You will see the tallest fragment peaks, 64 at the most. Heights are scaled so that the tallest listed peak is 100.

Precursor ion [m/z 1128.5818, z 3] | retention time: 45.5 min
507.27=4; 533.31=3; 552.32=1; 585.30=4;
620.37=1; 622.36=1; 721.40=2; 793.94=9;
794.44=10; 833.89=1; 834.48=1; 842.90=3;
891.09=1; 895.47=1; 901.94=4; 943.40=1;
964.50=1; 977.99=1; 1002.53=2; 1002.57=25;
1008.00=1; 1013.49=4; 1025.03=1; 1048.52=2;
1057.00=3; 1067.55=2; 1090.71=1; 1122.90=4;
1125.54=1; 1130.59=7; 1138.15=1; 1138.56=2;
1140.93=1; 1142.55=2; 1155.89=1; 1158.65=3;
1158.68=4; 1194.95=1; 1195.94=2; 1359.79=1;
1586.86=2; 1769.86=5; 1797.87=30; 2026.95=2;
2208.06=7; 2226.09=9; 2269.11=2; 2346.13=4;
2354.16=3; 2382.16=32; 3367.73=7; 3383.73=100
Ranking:
1. ALGYKPTYQASSTDSNIPMSLGVPALTIGAGFR (0.90)
Mods: none; Molecular formula: C151H239N39O47S; Theoretical neutral mass: 3382.7231 Da; Error: +0.1 ppm; Intensity explained: 79%; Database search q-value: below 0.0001; Protein: Aminoacyl-histidine dipeptidase (CCNA_03127, A0A0H3CE08); Species: Caulobacter vibrioides; Measured neutral mass: 3382.724 Da; Order not fixed by the main ion series: A1-K5, P6-N16, P18-M19, G22-V23, P24-A25, T27-I28, G29-R33
Peak labels: {"507.27": "y5", "721.40": "y7 +TI", "834.48": "y8 +L", "1002.57": "y10 +PA", "1158.65": "y12 +GV", "1586.86": "y16", "793.94": "y16²⁺", "533.31": "b5", "842.90": "b16²⁺", "1797.87": "b17 +I", "1013.49": "b19²⁺ +PM", "1057.00": "b20²⁺ +S", "2226.09": "b21 +L", "2382.16": "b23 +GV", "833.89": "b16-H2O²⁺", "2208.06": "b21-H2O", "1769.86": "a17", "1122.90": "parent-NH3³⁺", "3383.73": "parent", "794.44": "y16²⁺+i"}

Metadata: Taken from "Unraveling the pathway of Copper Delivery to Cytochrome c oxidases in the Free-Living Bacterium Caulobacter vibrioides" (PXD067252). Sample origin: Caulobacter vibrioides NA1000. Proteolysis was carried out with trypsin. Instrument of acquisition: timsTOF Pro.